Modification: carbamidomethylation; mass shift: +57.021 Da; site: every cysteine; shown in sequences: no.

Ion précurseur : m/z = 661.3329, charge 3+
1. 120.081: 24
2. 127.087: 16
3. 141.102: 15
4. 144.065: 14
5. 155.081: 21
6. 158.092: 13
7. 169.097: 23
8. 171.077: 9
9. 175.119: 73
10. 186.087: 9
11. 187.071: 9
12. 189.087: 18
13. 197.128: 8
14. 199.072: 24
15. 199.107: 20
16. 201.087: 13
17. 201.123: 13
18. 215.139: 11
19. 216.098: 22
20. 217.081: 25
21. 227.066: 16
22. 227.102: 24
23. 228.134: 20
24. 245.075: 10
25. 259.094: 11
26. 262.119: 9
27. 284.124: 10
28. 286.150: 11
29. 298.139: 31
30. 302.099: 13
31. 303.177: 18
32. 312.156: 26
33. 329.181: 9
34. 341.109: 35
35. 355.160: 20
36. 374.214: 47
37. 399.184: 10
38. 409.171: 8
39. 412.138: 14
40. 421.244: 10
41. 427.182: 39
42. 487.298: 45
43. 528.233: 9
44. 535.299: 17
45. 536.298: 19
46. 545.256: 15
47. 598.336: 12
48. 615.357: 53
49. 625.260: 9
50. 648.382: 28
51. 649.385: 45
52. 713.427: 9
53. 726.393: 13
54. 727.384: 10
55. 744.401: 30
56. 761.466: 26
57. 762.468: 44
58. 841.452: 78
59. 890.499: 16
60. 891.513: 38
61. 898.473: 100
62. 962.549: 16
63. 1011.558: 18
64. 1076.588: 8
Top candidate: DTINTPAEELGPEQLAQR - very high, 99%
Formula: C83H136N24O32; Mass error: +0.8 ppm; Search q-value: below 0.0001; Source protein: Peptidase B (pepB, B4EZU1); Species: Proteus mirabilis; Residues the ladder does not order: D1-T2, I3-T5, P6-E9
Peak annotations: internal-GP-CO 127.09, internal-PA-CO 141.10, internal-GP 155.08, y1-NH3 158.09, internal-PA 169.10, y1 175.12, a2 189.09, internal-TI-H2O 197.13, b2-H2O 199.07, internal-TP 199.11, internal-AE 201.09, internal-TI 215.14, internal-NT 216.10, b2 217.08, internal-PE 227.10, internal-IN 228.13, internal-EE 259.09, internal-GPE 284.12, y2-NH3 286.15, internal-PAE 298.14, y2 303.18, b3-H2O 312.16, internal-TIN 329.18, internal-PEQ 355.16, y3 374.21, internal-TPAE 399.18, b4-NH3 427.18, y4 487.30, b5-NH3 528.23, b5 545.26, y5-NH3 598.34, y5 615.36, y6-H2O 726.39, y6 744.40, y7 841.45, y8 898.47, y9 1011.56

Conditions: Organisms in this study: Candida albicans and Proteus mirabilis HI4320. Sample conditions: strain: HI4320; medium: KBM cell culture medium; treatment: none (unconditioned medium); time: 5 h. Proteins were proteolysed with trypsin. Mass spectrometer used: Q Exactive HF.